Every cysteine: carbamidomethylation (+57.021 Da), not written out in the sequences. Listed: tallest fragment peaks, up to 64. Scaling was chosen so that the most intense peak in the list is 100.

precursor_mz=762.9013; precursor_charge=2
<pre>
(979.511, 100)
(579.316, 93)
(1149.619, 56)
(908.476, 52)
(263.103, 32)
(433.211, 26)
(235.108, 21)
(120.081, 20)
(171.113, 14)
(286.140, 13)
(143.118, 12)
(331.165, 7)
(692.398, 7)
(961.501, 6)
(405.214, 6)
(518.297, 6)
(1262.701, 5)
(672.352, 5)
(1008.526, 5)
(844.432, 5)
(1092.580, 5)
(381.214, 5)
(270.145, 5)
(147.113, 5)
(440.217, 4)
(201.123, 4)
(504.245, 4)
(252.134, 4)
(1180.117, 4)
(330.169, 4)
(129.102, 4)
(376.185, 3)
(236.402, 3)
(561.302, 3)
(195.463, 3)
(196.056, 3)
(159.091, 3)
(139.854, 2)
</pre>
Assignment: FDIGIASELPTAYK (firm)
Calculated mass: 1523.7872 Da
Error: +0.6 ppm
Matched intensity: 89%
Backbone bonds with an ion: 9 of 13
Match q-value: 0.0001
Organism: Trichoplusia ni
Neutral mass: 1523.788 Da
Order not shown by the fragments: F1-D2, S7-E8, P10-T11, A12-Y13
Peak identities:
Imm-F 120.08
y1-H2O 129.10
internal-IG-CO 143.12
y1 147.11
internal-IG 171.11
a2 235.11
internal-PTA-H2O 252.13
b2 263.10
internal-PTA 270.15
internal-DIG 286.14
internal-SEL 330.17
b3 376.19
y3 381.21
a4 405.21
b4 433.21
y5-H2O 561.30
y5 579.32
y6 692.40
y8 908.48
y9-H2O 961.50
y9 979.51
y11 1149.62
y12 1262.70

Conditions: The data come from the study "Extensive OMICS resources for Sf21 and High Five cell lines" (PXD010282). Species listed for the study: Spodoptera frugiperda and Trichoplusia ni. Sample details: strain: High Five; material: cells; extract: tryptic peptides, high pH reversed-phase prefractionated; method: MaxQuant Andromeda peak list, HCD FTMS. Protein digestion was performed with trypsin. Fragments with a clear isotope pattern were recalculated as singly charged ions.